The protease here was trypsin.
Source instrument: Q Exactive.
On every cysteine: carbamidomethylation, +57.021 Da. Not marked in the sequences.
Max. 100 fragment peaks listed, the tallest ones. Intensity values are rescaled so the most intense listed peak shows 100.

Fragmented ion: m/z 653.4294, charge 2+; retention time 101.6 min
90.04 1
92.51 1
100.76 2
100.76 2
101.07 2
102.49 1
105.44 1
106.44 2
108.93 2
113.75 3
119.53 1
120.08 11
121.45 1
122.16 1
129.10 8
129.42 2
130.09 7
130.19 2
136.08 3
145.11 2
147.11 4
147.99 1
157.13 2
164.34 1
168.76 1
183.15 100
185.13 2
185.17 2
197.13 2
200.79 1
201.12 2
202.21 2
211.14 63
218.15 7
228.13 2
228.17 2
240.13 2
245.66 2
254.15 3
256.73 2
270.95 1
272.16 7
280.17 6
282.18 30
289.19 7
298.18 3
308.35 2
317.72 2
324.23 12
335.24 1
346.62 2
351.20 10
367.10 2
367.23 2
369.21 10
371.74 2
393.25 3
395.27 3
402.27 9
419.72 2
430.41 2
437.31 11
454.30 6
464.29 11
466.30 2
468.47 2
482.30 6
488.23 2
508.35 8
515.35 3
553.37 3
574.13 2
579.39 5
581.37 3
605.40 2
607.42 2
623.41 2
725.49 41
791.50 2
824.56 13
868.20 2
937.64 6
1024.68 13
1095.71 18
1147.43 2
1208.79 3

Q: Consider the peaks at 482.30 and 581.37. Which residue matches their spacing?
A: Peak-to-peak difference 99.07; matches valine (V), residue mass 99.07.

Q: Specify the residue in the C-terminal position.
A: Lysine, written K.

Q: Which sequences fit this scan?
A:
1) PLASLVPLILAAK: 0.99

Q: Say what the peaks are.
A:
183.15  a2
211.14  b2
725.49  y7
282.18  b3
1095.71  y11
824.56  y8
1024.68  y10
324.23  int PLI
437.31  int PLIL
464.29  b5-18
369.21  b4
351.20  b4-18
402.27  y4
129.10  y1-18
508.35  int PLILA
272.16  y3-17
289.19  y3
130.09  y1-17
218.15  y2
937.64  y9
454.30  a5
482.30  b5
579.39  int PLILAA
147.11  y1
581.37  b6
1208.79  y12
515.35  y5
553.37  a6
157.13  int LA-28
201.12  y2-17
185.13  int LA
791.50  b8
197.13  int VP

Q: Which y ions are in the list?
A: y1, y2, y3, y4, y5, y7, y8, y9, y10, y11 and y12.

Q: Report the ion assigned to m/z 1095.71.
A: It is y11 at m/z 1095.71: the last 11 residues (ASLVPLILAAK), charge 1+.

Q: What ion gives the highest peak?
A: m/z 183.15, ion a2, the first 2 residues (PL), charge 1+, minus CO.

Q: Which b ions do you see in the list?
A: b2, b3, b4, b5, b6 and b8.